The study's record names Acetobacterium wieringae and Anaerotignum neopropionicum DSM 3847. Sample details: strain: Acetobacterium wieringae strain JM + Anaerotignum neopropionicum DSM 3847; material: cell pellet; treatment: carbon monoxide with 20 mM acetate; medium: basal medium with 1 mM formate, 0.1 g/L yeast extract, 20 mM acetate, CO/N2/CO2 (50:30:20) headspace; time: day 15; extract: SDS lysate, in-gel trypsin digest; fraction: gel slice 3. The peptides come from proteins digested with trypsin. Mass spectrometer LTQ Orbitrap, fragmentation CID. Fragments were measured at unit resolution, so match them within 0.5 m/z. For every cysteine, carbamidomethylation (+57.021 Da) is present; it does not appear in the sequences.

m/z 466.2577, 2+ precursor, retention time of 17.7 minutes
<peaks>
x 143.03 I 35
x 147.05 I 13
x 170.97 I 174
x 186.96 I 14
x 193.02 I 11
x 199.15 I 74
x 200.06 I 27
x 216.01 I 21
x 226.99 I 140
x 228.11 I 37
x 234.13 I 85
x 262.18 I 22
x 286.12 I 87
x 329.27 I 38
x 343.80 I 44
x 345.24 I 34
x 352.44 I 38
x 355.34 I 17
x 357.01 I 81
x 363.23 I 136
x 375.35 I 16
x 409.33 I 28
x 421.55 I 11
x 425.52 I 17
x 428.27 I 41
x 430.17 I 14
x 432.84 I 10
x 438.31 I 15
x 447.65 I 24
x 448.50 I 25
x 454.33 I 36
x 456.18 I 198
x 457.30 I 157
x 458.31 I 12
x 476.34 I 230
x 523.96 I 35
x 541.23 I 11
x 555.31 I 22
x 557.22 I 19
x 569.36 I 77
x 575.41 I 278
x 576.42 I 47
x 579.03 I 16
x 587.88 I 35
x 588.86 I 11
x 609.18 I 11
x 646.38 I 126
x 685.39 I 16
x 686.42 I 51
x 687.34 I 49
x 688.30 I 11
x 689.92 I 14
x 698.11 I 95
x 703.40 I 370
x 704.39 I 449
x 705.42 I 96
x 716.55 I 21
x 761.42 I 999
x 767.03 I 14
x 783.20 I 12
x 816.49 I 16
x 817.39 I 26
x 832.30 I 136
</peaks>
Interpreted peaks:
y2 234.13
y3 363.23
y4 476.34
y5 575.41
y6 646.38
y7 761.42
y8 832.30
b2 170.97
b3 286.12
b4 357.01
b5 456.18
b6 569.36
b7 698.11
y3-H2O 345.24
a2 143.03
a4 329.27
a5 428.27
y5 isotope 576.42
Proposed sequence: VADAVLESK
Est. probability: 0.99
Elemental formula: C40H70N10O15
Precursor error: -1.5 ppm
Explained intensity: 58%
Bond coverage: 7 of 8
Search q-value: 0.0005
Protein: Small ribosomal subunit protein uS2 (rpsB, A0A136WF63)
Residues: 217-225
Precursor neutral mass: 930.501 Da